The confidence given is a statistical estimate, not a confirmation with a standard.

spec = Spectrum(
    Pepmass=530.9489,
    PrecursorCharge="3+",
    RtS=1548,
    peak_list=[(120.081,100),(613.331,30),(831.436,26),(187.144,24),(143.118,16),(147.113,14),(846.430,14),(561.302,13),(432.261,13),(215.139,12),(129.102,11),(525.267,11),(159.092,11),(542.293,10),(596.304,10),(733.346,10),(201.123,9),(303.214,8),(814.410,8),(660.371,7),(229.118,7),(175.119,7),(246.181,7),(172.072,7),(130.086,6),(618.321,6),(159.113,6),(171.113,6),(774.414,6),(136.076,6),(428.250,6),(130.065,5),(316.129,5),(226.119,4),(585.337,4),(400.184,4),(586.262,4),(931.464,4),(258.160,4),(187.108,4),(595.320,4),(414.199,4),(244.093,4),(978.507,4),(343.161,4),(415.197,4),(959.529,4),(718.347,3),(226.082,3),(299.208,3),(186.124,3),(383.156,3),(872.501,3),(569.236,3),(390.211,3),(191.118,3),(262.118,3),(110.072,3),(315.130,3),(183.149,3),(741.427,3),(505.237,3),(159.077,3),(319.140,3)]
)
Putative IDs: {"KAVENAFGNVEWVK": "99%"}
Mods: none
Monoisotopic mass: 1589.8202 Da
Error: +2.9 ppm
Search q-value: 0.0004
From protein: Homoserine dehydrogenase (Cthe_1376, A3DF79)
Protein's organism: Acetivibrio thermocellus
Fragment matches:
y1 147.113
y2 246.181
y3 432.261
y4 561.302
y5 660.371
y6 774.414
y7 831.436
y8 978.507
b3 299.208
b4 428.250
b5 542.293
b6 613.331
b9 931.464
y1-H2O 129.102
y1-NH3 130.086
y7-NH3 814.410
b6-H2O 595.320
b6-NH3 596.304
a6 585.337
internal-AV-CO 143.118
internal-AV 171.113
internal-GN 172.072
internal-VE-CO 201.123
internal-EN-H2O 226.082
internal-VE 229.118
internal-EN 244.093
internal-ENA 315.130
internal-EW 316.129
internal-FGN 319.140
internal-VEN 343.161
internal-GNVE 400.184
internal-AVEN 414.199
internal-VEW 415.197
Imm-F 120.081
Imm-W 159.092
Probable second peptide in the scan: TLLDIDNTR/2 at m/z 530.79, with y1 175.119, b2 215.139, y3 390.211, y4 505.237, y5 618.321, y6 733.346, y7 846.430

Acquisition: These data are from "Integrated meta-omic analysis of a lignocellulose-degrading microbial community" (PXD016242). Recorded for this sample: organism: SEM1b microbial consortium (Ruminiclostridium thermocellum, Coprothermobacter proteolyticus, Methanothermobacter thermautotrophicus and others); material: cells from culture; medium: spruce cellulose medium; time: 38 h. Peptides were generated by digestion with trypsin. Acquisition details: instrument Q Exactive, fragmentation HCD.